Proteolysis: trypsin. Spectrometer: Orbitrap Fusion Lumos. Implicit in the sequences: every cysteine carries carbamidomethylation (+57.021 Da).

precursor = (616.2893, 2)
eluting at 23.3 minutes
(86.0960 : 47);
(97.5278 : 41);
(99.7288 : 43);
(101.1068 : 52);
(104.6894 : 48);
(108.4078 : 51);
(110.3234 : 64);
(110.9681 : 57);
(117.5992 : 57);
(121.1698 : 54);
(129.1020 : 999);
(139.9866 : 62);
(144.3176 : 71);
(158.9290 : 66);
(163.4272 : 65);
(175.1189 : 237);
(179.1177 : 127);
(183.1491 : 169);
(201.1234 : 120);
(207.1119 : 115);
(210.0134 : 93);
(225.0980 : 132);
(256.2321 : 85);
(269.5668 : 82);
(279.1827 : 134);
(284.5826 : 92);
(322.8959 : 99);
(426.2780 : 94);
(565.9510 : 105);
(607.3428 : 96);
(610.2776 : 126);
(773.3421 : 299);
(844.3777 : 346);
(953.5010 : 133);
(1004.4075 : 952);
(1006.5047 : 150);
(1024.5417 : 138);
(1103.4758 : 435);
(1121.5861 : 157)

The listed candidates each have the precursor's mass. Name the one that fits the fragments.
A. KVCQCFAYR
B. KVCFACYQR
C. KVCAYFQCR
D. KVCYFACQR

C = KVCAYFQCR. Counting the matched b and y ions gives 4 for A, 4 for B, 6 for C and 4 for D.

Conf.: very high
Assignments: a1 (101.1068); y1 (175.1189); y4 (610.2776); y5 (773.3421); y6 (844.3777); y7 (1004.4075); y8 (1103.4758)